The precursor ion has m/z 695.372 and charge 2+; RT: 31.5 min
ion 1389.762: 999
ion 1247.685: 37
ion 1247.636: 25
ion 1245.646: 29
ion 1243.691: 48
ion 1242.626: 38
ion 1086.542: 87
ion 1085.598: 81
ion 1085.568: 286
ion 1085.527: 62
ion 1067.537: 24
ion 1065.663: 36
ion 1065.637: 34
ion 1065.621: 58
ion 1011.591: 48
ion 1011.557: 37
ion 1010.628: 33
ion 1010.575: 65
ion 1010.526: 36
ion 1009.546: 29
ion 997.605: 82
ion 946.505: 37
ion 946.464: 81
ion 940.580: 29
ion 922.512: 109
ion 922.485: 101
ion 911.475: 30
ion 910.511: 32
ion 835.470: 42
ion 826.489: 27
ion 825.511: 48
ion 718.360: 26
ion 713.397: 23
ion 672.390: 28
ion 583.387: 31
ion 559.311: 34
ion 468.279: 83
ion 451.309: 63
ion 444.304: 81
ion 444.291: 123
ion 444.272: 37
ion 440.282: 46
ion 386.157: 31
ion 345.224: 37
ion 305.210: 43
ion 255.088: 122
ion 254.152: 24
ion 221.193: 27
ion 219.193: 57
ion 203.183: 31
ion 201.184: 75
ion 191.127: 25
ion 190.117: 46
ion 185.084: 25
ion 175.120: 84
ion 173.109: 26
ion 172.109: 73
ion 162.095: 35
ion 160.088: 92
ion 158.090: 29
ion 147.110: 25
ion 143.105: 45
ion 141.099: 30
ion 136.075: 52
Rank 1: (+304.21)-YSYLDVIGR (prob. 99%)
PTMs: an iTRAQ 8-plex tag on the N-terminus
Theoretical neutral mass: 1388.7607 Da
Share of listed intensity explained: 41%
Bond coverage: 7 of 8
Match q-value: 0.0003
Neutral mass: 1388.729 Da
Marked peaks:
136.075 → Y immonium
158.090 → y1-17
175.120 → y1
305.210 → tag ion
345.224 → y3
440.282 → a1
444.291 → y4
468.279 → b1
559.311 → y5
718.360 → b3
835.470 → y7
922.512 → y8
946.464 → b5
1389.762 → prec

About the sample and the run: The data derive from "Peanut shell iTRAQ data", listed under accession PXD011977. The specimen is from Arachis hypogaea. Recorded for this sample: run type: fraction series; material: shell; extract: high-pH reversed-phase peptide fraction; itraq channels: mixed treatment conditions. enzyme=trypsin. Measurements were performed with TripleTOF 5600 as the instrument.